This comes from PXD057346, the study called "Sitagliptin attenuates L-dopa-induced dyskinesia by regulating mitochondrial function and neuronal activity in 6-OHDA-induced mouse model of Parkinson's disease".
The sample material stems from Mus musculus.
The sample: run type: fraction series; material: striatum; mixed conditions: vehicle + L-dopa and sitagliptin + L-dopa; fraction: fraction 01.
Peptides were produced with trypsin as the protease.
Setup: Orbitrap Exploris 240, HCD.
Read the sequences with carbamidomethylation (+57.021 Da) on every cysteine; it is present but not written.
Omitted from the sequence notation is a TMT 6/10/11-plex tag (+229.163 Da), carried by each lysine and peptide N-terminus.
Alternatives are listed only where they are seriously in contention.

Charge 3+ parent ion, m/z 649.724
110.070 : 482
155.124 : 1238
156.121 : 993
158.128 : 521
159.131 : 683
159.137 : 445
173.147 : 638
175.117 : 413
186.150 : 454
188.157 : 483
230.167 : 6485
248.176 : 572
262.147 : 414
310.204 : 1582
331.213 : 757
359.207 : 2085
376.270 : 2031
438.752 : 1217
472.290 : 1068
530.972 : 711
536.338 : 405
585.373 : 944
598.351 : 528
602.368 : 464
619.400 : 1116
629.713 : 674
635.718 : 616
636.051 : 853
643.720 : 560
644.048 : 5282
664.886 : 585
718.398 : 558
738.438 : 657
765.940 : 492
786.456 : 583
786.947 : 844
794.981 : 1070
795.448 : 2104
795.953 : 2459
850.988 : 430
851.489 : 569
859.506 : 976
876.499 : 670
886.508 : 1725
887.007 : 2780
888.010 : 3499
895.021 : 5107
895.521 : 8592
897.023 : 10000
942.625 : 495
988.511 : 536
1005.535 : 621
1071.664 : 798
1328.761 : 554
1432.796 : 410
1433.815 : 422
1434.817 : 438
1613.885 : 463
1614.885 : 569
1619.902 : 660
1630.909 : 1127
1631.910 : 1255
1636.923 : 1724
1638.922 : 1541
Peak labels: y1 = 376.27, y3 = 619.40, y3 2+ = 310.20, y5 = 876.50, y5 2+ = 438.75, y6 = 1005.54, y8 2+ = 738.44, y9 2+ = 794.98, b1 = 359.21, b2 = 472.29, b3 = 585.37, b4 = 942.63, b5 = 1071.66, b5 2+ = 536.34, b7 = 1328.76, b7 2+ = 664.89, b9 2+ = 786.46, y3-NH3 = 602.37, y6-NH3 = 988.51, a1 = 331.21, p-H2O 3+ = 643.72, p-NH3 3+ = 644.05, tag ion = 230.17
First choice: EILKEQESRK, probability 0.99
Mods: only the fixed ones
Chemical formula: C77[13C]12H154N19[15N]3O25
Monoisotopic mass: 1946.1769 Da
Matched intensity: 34%
Bonds covered: 7 of 9
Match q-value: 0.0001
Precursor neutral mass: 1946.150 Da